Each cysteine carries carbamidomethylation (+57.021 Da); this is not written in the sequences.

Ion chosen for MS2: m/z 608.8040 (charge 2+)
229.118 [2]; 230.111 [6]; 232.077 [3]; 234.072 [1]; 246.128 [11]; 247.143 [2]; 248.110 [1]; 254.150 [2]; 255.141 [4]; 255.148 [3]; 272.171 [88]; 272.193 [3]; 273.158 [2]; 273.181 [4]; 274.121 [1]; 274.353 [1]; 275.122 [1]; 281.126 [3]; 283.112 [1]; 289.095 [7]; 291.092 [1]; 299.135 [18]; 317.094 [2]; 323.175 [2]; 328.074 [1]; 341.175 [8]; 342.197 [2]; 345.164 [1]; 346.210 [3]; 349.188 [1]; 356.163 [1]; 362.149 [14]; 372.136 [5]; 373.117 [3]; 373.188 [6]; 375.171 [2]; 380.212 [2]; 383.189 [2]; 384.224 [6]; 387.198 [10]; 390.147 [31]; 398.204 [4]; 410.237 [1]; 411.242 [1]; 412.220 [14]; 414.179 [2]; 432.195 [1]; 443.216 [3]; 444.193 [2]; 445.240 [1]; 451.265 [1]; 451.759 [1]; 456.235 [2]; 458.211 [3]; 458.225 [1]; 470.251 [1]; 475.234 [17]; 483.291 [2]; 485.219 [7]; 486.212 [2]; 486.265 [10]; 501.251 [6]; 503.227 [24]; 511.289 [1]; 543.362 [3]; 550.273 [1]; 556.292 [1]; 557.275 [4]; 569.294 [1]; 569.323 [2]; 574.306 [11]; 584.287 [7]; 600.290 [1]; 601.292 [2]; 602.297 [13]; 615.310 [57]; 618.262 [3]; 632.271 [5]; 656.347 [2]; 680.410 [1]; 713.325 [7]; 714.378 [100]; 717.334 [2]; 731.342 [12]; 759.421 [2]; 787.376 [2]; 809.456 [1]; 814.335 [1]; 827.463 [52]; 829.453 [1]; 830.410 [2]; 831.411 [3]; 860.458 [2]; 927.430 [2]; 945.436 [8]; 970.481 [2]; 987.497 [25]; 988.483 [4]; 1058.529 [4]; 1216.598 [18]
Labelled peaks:
m/z 272.17: y2
m/z 387.20: y3
m/z 486.27: y4
m/z 615.31: y5
m/z 714.38: y6
m/z 827.46: y7
m/z 987.50: y8
m/z 1058.53: y9
m/z 230.11: b3
m/z 390.15: b4
m/z 503.23: b5
m/z 602.30: b6
m/z 731.34: b7
m/z 830.41: b8
m/z 945.44: b9
m/z 255.15: y2-NH3
m/z 809.46: y7-H2O
m/z 970.48: y8-NH3
m/z 372.14: b4-H2O
m/z 485.22: b5-H2O
m/z 584.29: b6-H2O
m/z 713.33: b7-H2O
m/z 927.43: b9-H2O
m/z 362.15: a4
m/z 475.23: a5
m/z 574.31: a6
m/z 600.29: p-NH3++
m/z 1216.60: p
m/z 229.12: internal-VE
m/z 232.08: internal-AC
m/z 246.13: internal-CI-CO
m/z 274.12: internal-CI
m/z 289.10: internal-GAC
m/z 373.19: internal-CIV
m/z 443.22: internal-VEVD
Assignment: TGACIVEVDPR
Estimated probability: 0.99
PTMs: only the fixed ones | Molecular formula: C50H85N15O18S | Error: +1.4 ppm | Intensity explained: 76% | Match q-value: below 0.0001 | Protein: GDP-mannose 4,6-dehydratase (gmd, Q57EK3) | Residues: 290-300 | Organism: Brucella abortus

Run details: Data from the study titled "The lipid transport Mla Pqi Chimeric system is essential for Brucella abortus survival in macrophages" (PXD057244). This one is from Brucella abortus. Sample conditions: material: cell lysate; extract: Strep-tag affinity pull-down of MpcA (MagStrep XT beads). Enzyme used for proteolysis: trypsin. MS used: timsTOF Pro.